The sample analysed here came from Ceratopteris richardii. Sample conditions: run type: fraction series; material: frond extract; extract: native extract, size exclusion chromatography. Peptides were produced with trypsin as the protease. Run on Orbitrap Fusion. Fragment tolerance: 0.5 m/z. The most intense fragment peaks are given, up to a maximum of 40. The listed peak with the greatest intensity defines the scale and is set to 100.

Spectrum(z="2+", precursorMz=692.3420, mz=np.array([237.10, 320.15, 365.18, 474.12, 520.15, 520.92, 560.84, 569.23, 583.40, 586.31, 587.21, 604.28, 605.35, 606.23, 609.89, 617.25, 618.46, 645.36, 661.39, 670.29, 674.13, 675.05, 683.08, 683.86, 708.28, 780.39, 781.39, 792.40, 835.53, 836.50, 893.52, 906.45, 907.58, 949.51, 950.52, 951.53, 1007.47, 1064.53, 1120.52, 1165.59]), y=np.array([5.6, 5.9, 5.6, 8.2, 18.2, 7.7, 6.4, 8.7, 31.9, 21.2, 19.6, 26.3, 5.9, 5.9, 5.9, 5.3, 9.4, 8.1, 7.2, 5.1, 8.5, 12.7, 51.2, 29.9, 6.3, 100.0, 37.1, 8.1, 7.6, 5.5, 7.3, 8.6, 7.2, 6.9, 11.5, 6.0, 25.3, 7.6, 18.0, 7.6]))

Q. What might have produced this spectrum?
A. SMTGNIPTYMIR, 0.99

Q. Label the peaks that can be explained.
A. 320.15: b3; 474.12: b5-NH3; 583.40: y10^2; 586.31: b6-H2O; 604.28: b6; 605.35: b6 13C; 683.08: precursor-H2O^2; 780.39: y6; 781.39: y6 13C; 893.52: y7; 1007.47: y8; 1064.53: y9; 1165.59: y10

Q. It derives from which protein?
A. Uncharacterized protein (KP509_34G040700, A0A8T2QKG9), residues 165 to 176.

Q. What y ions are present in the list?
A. y6, y7, y8, y9 and y10.